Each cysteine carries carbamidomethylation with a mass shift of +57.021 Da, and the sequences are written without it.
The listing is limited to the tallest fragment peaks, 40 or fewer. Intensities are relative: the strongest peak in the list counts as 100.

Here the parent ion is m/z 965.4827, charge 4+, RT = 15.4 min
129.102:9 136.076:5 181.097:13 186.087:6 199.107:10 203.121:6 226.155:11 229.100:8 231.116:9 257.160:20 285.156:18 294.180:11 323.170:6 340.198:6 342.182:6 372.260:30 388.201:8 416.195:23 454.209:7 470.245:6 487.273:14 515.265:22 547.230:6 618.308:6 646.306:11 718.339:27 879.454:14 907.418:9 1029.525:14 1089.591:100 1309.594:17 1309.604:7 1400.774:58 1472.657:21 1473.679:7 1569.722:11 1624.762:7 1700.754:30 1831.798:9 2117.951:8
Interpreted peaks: y3 = 372.260, y8 = 879.454, y10 = 1089.591, y13 = 1400.774, b3 = 186.087, b4 = 285.156, b5 = 416.195, b6 = 515.265, b7 = 646.306, b21 = 2117.951, y1-H2O = 129.102, y7-NH3^2 = 388.201, a4 = 257.160, a7 = 618.308, internal PT-H2O = 181.097, internal PT = 199.107, internal VM-CO = 203.121, internal PK = 226.155, internal MP = 229.100, internal VM = 231.116, internal PML = 342.182, immonium Y = 136.076
Sequence: AGGVMVMPEGADTVSRPSPDYPMLPTIPLSAFSDPKK - 0.90
Mods: none
Theoretical neutral mass: 3857.9042 Da
Share of listed intensity explained: 65%
Bonds covered: 10 of 36
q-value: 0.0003
Observed mass: 3857.902 Da

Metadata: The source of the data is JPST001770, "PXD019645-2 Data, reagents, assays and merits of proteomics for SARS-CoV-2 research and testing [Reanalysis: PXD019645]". Digested with trypsin. The peptides were measured on Orbitrap Fusion Lumos.